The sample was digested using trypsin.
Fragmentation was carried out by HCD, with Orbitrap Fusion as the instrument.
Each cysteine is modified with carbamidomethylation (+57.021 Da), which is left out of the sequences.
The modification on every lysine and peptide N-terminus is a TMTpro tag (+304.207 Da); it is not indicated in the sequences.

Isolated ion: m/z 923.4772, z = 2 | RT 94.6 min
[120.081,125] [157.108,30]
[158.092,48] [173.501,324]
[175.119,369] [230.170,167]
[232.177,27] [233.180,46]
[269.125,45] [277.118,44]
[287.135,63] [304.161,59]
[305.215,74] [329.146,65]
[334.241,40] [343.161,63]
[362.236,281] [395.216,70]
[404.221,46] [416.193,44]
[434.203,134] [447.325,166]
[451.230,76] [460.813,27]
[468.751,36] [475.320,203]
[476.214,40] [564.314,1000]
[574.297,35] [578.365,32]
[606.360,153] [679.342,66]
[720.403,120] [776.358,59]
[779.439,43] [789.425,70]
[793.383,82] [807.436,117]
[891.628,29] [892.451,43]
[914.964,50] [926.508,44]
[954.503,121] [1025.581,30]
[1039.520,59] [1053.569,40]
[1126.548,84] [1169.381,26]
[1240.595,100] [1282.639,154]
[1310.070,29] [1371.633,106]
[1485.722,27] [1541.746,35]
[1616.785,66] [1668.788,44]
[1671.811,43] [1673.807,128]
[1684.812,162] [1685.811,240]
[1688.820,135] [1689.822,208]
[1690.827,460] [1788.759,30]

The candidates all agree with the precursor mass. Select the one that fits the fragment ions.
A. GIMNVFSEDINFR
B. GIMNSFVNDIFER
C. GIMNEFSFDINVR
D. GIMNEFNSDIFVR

B, i.e. GIMNSFVNDIFER.

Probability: 0.99
Identified fragments: [(564.31, "y_4"), (175.12, "y_1"), (362.24, "b_1"), (475.32, "b_2"), (447.33, "a_2"), (1282.64, "b_9"), (606.36, "b_3"), (434.20, "y_3-NH3"), (120.08, "F immonium"), (954.50, "b_6"), (720.40, "b_4"), (807.44, "b_5"), (1371.63, "y_11"), (1240.60, "y_10"), (1126.55, "y_9"), (793.38, "y_6"), (451.23, "y_3"), (305.22, "whole tag"), (789.43, "b_5-H2O"), (679.34, "y_5"), (329.15, "int. VND"), (287.14, "y_2-NH3"), (343.16, "int. NDI"), (1039.52, "y_8"), (776.36, "y_6-NH3"), (304.16, "y_2"), (914.96, "parent-NH3^2"), (158.09, "y_1-NH3"), (926.51, "a_6"), (277.12, "int. FE"), (779.44, "a_5"), (892.45, "y_7"), (1053.57, "b_7"), (476.21, "int. FVND"), (334.24, "a_1"), (578.37, "a_3"), (157.11, "y_1-H2O"), (1025.58, "a_7")]